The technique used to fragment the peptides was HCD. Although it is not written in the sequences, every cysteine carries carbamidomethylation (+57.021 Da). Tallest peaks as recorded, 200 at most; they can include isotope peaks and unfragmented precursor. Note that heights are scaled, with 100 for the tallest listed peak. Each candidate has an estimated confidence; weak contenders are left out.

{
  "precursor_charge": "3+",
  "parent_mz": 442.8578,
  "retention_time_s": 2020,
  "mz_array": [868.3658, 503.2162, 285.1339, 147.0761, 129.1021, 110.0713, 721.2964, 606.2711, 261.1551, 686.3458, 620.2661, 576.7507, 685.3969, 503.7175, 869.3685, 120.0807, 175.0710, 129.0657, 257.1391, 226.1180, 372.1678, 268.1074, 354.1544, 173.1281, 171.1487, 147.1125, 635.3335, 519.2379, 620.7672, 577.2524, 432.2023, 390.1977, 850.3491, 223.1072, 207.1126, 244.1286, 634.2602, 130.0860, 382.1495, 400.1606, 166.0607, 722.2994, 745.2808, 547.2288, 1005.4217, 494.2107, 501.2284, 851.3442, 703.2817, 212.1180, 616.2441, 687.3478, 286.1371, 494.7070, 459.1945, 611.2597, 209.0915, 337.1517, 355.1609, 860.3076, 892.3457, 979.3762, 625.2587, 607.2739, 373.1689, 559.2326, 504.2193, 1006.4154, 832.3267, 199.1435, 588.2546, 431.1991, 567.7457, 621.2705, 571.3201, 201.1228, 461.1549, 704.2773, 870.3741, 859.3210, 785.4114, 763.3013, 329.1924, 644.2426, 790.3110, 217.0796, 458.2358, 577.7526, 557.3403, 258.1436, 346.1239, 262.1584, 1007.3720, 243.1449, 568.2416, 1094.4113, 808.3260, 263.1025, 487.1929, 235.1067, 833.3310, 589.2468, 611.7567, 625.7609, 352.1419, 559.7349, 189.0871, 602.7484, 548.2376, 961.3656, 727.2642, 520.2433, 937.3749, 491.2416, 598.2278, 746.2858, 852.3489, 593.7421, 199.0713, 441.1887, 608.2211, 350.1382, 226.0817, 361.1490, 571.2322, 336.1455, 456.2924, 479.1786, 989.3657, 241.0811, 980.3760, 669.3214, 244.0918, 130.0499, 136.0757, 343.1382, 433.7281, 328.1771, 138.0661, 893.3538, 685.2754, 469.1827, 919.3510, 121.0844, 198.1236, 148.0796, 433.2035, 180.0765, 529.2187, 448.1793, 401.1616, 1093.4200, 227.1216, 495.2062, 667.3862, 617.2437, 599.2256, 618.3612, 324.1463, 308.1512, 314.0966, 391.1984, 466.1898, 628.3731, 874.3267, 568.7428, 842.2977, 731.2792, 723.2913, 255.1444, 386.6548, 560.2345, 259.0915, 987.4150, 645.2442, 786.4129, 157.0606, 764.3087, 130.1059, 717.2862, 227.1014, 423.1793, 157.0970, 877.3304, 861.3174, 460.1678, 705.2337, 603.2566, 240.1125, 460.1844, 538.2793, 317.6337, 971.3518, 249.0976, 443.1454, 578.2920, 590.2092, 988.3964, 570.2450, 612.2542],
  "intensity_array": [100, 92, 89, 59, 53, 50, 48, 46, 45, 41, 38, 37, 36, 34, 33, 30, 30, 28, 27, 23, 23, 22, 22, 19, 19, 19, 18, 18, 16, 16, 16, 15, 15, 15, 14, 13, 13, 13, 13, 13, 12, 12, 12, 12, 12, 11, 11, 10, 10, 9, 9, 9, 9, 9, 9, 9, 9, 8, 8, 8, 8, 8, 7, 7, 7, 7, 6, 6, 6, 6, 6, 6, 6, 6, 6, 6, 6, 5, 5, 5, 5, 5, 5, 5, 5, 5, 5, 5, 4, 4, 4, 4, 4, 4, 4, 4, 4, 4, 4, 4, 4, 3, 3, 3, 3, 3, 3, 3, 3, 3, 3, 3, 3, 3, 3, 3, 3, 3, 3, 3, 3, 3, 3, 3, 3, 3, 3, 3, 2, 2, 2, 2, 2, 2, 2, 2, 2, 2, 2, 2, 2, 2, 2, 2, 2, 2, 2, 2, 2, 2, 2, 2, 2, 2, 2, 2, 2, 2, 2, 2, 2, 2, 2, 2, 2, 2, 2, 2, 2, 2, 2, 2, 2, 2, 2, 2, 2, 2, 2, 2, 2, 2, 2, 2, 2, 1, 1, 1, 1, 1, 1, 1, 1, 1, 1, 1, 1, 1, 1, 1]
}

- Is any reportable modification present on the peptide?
  None to report.

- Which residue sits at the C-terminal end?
  K = lysine.

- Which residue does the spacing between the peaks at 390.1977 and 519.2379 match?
  The interval measures 129.0402 and matches glutamate (E), residue mass 129.0426.

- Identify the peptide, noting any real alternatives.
  SSFHFDSEENK (prob. 99%)

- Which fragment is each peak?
  110.0713 imm(H)
120.0807 imm(F)
121.0844 imm(F) isotope
129.1021 y1-H2O
130.0860 y1-NH3
130.1059 y1-H2O isotope
147.0761 a2
147.1125 y1
148.0796 a2 isotope
157.0606 b2-H2O
175.0710 b2
189.0871 int. SE-CO
199.0713 int. SE-H2O
207.1126 int. SF-CO
217.0796 int. SE
226.0817 int. EN-H2O
235.1067 int. SF
241.0811 int. EE-H2O
243.1449 y2-H2O
244.0918 int. EN
244.1286 y2-NH3
257.1391 int. FH-CO
258.1436 int. FH-CO isotope
259.0915 int. EE
261.1551 y2
262.1584 y2 isotope
263.1025 int. FD
285.1339 int. FH
286.1371 int. FH isotope
346.1239 int. SEE
352.1419 b6-H2O++
354.1544 int. SFH-H2O
355.1609 int. SFH-H2O isotope
361.1490 b6++
372.1678 int. SFH
373.1689 int. SFH isotope
390.1977 y3
391.1984 y3 isotope
400.1606 int. HFD
401.1616 int. HFD isotope
432.2023 int. FHF
433.2035 int. FHF isotope
441.1887 b4-H2O
459.1945 b4
460.1678 int. SEEN
460.1844 b8-H2O++
469.1827 b8++
479.1786 int. FDSE
487.1929 int. HFDS
494.2107 y8-H2O++
501.2284 y4-H2O
503.2162 y8++
503.7175 y8++ isotope
504.2193 y8++ 2nd isotope
519.2379 y4
520.2433 y4 isotope
547.2288 int. FHFD
567.7457 y9-H2O++
576.7507 y9++
577.2524 y9++ isotope
577.7526 y9++ 2nd isotope
588.2546 b5-H2O
589.2468 y5-NH3
606.2711 b5
607.2739 b5 isotope
611.2597 y10-H2O++
611.7567 y10-H2O++ isotope
612.2542 y10-H2O++ 2nd isotope
620.2661 y10++
620.7672 y10++ isotope
621.2705 y10++ 2nd isotope
703.2817 b6-H2O
721.2964 b6
722.2994 b6 isotope
790.3110 b7-H2O
808.3260 b7
850.3491 y7-H2O
868.3658 y7
869.3685 y7 isotope
870.3741 y7 2nd isotope
919.3510 b8-H2O
937.3749 b8
987.4150 y8-H2O
988.3964 y8-NH3
1005.4217 y8